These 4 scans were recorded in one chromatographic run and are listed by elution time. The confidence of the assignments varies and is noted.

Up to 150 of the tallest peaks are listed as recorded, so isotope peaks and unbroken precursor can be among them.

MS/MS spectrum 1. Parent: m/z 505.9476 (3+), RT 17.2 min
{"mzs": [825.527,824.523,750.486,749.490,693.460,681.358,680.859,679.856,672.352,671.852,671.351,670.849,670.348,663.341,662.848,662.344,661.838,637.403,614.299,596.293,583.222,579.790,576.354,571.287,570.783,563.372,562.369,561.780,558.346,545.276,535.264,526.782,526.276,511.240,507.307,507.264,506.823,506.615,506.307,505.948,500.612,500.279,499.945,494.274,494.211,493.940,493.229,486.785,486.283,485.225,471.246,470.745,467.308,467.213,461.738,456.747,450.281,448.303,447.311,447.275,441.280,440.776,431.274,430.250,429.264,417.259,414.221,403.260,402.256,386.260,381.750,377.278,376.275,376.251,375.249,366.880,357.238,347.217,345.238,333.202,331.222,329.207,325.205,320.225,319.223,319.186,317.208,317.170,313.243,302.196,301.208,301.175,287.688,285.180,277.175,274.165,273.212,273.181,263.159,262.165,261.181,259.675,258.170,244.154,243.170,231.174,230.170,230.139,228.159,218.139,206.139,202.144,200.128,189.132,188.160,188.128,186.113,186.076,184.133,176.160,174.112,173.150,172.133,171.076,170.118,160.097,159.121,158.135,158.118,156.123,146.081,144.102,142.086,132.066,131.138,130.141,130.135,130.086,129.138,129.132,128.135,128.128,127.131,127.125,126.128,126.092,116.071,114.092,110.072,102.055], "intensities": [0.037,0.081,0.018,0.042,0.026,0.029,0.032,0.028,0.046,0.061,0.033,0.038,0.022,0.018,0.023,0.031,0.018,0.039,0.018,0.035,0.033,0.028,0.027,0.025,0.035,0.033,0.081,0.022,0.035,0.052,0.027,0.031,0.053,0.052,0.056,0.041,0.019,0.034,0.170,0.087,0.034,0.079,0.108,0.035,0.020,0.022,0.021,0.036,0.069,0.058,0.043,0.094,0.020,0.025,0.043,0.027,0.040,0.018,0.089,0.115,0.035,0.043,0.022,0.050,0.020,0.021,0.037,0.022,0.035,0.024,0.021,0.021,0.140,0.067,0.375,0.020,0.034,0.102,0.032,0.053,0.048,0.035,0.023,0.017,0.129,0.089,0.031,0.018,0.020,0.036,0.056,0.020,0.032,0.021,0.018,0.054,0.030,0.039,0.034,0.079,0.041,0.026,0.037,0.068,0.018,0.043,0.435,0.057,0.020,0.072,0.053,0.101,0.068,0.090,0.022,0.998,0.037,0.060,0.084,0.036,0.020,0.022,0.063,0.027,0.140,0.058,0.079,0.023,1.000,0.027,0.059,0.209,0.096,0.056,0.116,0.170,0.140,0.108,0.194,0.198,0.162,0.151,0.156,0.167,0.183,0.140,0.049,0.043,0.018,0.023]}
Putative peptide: (+229.16)-AEDK(+229.16)EAK(+229.16), carrying a calcium ion in place of two protons (+37.947 Da) at an undetermined site, 40%
Ion assignments: 376.275 [y1], 447.311 [y2], 576.354 [y3], 467.308 [y4^2], 301.208 [b1], 430.250 [b2], 583.222 [b3], 470.745 [b4^2], 535.264 [b5^2], 570.783 [b6^2], 558.346 [y3-18], 461.738 [b4-18^2], 561.780 [b6-18^2], 273.212 [a1], 402.256 [a2], 499.945 [precursor-18^3], 505.948 [precursor^3], 102.055 [E immonium], 230.170 [cleaved tag], 126.128 [reporter ion], 127.125 [reporter ion], 127.131 [reporter ion], 128.128 [reporter ion], 128.135 [reporter ion], 129.132 [reporter ion], 129.138 [reporter ion], 130.135 [reporter ion], 130.141 [reporter ion], 131.138 [reporter ion], 231.174 [cleaved tag iso1], 377.278 [y1 iso1], 471.246 [b4^2 iso1], 500.279 [precursor-18^3 iso1], 500.612 [precursor-18^3 iso2], 571.287 [b6^2 iso1]

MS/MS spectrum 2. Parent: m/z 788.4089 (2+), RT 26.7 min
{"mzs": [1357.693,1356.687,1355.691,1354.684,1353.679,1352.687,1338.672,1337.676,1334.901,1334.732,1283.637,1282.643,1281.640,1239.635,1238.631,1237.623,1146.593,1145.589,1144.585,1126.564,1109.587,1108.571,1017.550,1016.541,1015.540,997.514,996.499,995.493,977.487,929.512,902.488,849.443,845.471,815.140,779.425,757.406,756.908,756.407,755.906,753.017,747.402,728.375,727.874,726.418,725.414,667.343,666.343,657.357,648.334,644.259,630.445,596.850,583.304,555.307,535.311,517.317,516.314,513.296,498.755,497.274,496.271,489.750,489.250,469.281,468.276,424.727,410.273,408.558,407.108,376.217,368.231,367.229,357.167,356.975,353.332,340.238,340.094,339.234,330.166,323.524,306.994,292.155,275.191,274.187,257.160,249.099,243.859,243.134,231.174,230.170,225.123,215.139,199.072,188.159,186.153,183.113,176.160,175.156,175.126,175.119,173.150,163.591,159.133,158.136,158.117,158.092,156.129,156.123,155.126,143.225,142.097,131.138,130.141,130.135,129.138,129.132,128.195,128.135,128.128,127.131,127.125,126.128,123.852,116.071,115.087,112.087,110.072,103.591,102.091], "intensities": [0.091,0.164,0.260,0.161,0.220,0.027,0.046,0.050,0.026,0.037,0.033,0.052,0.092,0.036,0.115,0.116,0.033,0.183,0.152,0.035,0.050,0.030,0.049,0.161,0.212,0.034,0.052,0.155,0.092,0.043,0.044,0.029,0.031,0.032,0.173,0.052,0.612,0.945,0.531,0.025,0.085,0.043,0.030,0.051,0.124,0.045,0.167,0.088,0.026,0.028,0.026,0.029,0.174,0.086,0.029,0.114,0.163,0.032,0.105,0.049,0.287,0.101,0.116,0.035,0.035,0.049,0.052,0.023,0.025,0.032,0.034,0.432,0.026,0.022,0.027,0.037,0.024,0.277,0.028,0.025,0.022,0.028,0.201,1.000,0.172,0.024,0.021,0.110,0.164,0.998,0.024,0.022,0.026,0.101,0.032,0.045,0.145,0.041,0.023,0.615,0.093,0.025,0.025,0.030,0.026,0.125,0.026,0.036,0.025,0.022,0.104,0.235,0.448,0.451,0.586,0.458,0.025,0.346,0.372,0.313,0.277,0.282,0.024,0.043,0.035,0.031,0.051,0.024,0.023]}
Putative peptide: (+229.16)-HESM(+15.99)ISELEVR isolated at M+1, 99%
Ion assignments: 175.119 [y1], 274.187 [y2], 516.314 [y4], 845.471 [y7], 367.229 [b1], 496.271 [b2], 583.304 [b3], 158.092 [y1-17], 257.160 [y2-17], 1015.540 [y9-64], 1144.585 [y10-64], 666.343 [b4-64], 779.425 [b5-64], 995.493 [b7-64], 1237.623 [b9-64], 339.234 [a1], 468.276 [a2], 555.307 [a3], 755.906 [precursor-64^2], 330.166 [ISE internal], 110.072 [H immonium], 112.087 [R-17 immonium], 230.170 [cleaved tag], 126.128 [reporter ion], 127.125 [reporter ion], 127.131 [reporter ion], 128.128 [reporter ion], 128.135 [reporter ion], 129.132 [reporter ion], 129.138 [reporter ion], 130.135 [reporter ion], 130.141 [reporter ion], 131.138 [reporter ion], 231.174 [cleaved tag iso1], 275.191 [y2 iso1], 340.238 [a1 iso1], 368.231 [b1 iso1], 497.274 [b2 iso1], 517.317 [y4 iso1], 667.343 [b4-64 iso1], 756.407 [precursor-64^2 iso1], 756.908 [precursor-64^2 iso2], 757.406 [precursor-64^2 iso3], 996.499 [b7-64 iso1], 1016.541 [y9-64 iso1], 1017.550 [y9-64 iso2], 1145.589 [y10-64 iso1], 1146.593 [y10-64 iso2], 1238.631 [b9-64 iso1], 1239.635 [b9-64 iso2]

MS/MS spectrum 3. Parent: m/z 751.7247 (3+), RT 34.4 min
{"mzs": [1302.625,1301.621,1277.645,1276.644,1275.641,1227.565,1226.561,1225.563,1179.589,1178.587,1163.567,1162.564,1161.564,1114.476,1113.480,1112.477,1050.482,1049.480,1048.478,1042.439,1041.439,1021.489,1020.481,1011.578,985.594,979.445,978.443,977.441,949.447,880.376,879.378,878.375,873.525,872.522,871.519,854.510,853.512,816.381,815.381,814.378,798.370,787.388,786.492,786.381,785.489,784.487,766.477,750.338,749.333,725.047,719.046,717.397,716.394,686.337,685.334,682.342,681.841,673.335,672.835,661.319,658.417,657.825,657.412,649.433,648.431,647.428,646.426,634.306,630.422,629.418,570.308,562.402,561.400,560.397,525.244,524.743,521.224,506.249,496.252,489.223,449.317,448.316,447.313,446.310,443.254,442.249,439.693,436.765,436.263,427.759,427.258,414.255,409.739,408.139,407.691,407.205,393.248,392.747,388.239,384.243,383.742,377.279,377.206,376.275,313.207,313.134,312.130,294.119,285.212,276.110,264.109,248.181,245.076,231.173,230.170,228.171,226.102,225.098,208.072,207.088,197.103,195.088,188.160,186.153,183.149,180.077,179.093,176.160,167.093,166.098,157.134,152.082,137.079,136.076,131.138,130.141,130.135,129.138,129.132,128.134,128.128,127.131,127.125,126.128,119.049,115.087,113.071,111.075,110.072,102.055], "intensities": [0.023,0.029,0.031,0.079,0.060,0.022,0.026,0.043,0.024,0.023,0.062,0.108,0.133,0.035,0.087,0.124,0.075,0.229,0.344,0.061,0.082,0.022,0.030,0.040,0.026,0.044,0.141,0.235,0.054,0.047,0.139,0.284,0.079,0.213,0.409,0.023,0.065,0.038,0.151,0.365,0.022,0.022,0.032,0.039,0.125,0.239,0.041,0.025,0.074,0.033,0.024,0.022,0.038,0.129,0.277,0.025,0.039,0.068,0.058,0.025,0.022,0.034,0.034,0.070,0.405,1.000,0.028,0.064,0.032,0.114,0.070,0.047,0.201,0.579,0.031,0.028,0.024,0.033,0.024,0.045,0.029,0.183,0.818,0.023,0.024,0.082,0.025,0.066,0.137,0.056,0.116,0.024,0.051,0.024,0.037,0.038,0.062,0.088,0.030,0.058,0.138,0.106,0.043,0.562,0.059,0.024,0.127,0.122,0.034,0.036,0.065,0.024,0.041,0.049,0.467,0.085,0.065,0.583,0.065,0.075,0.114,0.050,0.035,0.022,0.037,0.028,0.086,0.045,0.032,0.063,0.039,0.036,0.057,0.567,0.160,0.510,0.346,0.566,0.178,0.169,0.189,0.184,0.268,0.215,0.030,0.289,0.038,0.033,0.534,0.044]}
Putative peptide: (+229.16)-M(+15.99)EQDEYALRSHSLAK(+229.16) isolated at M+1, 90%
Ion assignments: 376.275 [y1], 447.313 [y2], 560.397 [y3], 647.428 [y4], 784.487 [y5], 392.747 [y5^2], 871.519 [y6], 436.263 [y6^2], 377.206 [b1], 506.249 [b2], 634.306 [b3], 749.333 [b4], 878.375 [b5], 1041.439 [b6], 1112.477 [b7], 1225.563 [b8], 629.418 [y4-18], 766.477 [y5-18], 383.742 [y5-18^2], 853.512 [y6-18], 427.258 [y6-18^2], 442.249 [b2-64], 570.308 [b3-64], 685.334 [b4-64], 814.378 [b5-64], 977.441 [b6-64], 1048.478 [b7-64], 1161.564 [b8-64], 197.103 [SH-28 internal], 207.088 [SH-18 internal], 225.098 [SH internal], 245.076 [DE internal], 294.119 [SHS-18 internal], 312.130 [SHS internal], 408.139 [DEY internal], 102.055 [E immonium], 110.072 [H immonium], 136.076 [Y immonium], 230.170 [cleaved tag], 126.128 [reporter ion], 127.125 [reporter ion], 127.131 [reporter ion], 128.128 [reporter ion], 128.134 [reporter ion], 129.132 [reporter ion], 129.138 [reporter ion], 130.135 [reporter ion], 130.141 [reporter ion], 131.138 [reporter ion], 111.075 [H immonium iso1], 137.079 [Y immonium iso1], 226.102 [SH internal iso1], 231.173 [cleaved tag iso1], 313.134 [SHS internal iso1], 377.279 [y1 iso1], 384.243 [y5-18^2 iso1], 393.248 [y5^2 iso1], 427.759 [y6-18^2 iso1], 436.765 [y6^2 iso1], 443.254 [b2-64 iso1], 448.316 [y2 iso1], 449.317 [y2 iso2], 561.400 [y3 iso1], 562.402 [y3 iso2], 630.422 [y4-18 iso1], 648.431 [y4 iso1], 649.433 [y4 iso2], 686.337 [b4-64 iso1], 750.338 [b4 iso1], 785.489 [y5 iso1], 786.492 [y5 iso2], 815.381 [b5-64 iso1], 816.381 [b5-64 iso2], 854.510 [y6-18 iso1], 872.522 [y6 iso1], 873.525 [y6 iso2], 879.378 [b5 iso1], 880.376 [b5 iso2], 978.443 [b6-64 iso1], 979.445 [b6-64 iso2], 1042.439 [b6 iso1], 1049.480 [b7-64 iso1], 1050.482 [b7-64 iso2], 1113.480 [b7 iso1], 1114.476 [b7 iso2], 1162.564 [b8-64 iso1], 1163.567 [b8-64 iso2], 1226.561 [b8 iso1], 1227.565 [b8 iso2]

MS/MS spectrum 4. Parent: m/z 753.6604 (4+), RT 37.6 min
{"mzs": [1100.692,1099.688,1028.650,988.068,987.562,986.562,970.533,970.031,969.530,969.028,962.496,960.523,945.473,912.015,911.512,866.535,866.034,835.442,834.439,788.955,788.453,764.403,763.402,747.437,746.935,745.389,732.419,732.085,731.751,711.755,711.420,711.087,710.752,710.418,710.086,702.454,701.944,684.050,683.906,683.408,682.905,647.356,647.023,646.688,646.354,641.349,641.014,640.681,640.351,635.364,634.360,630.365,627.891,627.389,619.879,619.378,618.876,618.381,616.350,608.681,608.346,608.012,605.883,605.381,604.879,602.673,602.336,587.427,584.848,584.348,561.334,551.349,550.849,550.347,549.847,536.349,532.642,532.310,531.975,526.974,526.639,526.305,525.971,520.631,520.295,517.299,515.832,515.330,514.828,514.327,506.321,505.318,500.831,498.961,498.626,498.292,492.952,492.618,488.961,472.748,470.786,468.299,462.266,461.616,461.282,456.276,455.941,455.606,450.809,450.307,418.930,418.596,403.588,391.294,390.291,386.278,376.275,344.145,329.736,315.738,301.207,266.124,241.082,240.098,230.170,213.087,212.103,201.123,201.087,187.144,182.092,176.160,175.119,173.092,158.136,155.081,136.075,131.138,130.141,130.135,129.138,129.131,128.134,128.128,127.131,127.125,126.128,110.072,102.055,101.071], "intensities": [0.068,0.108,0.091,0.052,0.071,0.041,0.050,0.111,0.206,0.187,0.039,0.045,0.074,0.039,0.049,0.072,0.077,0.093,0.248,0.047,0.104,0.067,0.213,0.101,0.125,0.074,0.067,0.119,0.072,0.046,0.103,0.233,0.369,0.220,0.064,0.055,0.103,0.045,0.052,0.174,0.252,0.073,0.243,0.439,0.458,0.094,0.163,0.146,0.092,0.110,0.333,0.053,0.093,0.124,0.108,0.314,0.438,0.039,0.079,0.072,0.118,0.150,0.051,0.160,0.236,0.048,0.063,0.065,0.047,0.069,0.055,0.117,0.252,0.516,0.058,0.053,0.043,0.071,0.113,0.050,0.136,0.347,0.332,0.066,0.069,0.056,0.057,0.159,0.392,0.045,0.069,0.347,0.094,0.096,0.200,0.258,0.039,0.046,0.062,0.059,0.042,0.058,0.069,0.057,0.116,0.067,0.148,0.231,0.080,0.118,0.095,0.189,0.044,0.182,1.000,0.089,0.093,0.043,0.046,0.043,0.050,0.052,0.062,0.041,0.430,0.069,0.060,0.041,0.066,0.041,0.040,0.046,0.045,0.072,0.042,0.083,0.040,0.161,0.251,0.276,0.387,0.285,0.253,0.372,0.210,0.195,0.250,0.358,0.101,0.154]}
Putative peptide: unidentified

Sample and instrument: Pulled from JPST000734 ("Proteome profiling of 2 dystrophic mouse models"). Sample: Mus musculus. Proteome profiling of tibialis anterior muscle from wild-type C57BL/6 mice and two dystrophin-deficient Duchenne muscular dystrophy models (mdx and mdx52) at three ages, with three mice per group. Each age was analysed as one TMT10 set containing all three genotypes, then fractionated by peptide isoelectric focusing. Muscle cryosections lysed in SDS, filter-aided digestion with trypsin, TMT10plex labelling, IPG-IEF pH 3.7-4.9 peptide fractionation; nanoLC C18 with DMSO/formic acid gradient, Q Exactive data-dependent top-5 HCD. Experimental condition: strain: C57BL/6 background; material: tibialis anterior muscle; health: mixed: healthy and Duchenne muscular dystrophy models; multiplexed genotypes: wild type, mdx, mdx52 (3 mice each); fraction: IEF fraction 63. For digestion, trypsin was used. Instrument and fragmentation method: Q Exactive, HCD.